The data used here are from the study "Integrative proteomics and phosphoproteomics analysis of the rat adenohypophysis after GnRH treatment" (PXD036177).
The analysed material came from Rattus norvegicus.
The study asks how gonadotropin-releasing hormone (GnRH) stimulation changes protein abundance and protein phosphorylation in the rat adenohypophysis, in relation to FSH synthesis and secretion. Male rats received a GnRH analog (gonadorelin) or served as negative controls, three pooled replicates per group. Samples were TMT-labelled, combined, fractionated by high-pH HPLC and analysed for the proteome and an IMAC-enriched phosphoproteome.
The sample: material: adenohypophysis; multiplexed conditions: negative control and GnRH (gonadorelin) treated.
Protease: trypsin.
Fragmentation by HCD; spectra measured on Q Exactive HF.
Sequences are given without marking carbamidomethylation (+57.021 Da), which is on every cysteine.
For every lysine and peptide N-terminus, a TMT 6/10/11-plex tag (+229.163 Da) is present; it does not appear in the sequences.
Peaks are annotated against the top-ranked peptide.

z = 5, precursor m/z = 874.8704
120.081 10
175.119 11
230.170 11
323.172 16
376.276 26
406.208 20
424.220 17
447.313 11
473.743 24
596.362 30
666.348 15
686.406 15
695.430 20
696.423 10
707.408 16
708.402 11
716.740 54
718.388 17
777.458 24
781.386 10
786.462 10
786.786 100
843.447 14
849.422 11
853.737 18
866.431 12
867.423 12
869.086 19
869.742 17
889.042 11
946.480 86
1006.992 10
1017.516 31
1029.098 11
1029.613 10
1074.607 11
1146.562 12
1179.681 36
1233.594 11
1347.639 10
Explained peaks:
175.12	y1 +R
718.39	y6
849.42	y7 +M
946.48	y8 +P
473.74	y8++
1017.52	y9 +A
1146.56	y10 +E
1233.59	y11 +S
1347.64	y12 +N
1006.99	y18++
889.04	b12++
1074.61	b15++ +PNC
716.74	b15+++
1179.68	b17++ +PL
786.79	b17+++
323.17	internal PPQ
424.22	internal PPQT
666.35	internal PPQTLE
230.17	intact tag
Call: RVEIQVPKPAEAPNCPLPPQTLENSEAPMSQLQSR
Est. probability: 90%
Lower-ranked matches: none in contention
Modifications: only the fixed ones | Calculated monoisotopic mass: 4369.2928 Da | Backbone bonds with an ion: 11 of 34 | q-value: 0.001 | Neutral mass: 4369.316 Da | Order taken from the database: R1-A12, P13-C15, P16-L17, P18-E23, S30-S34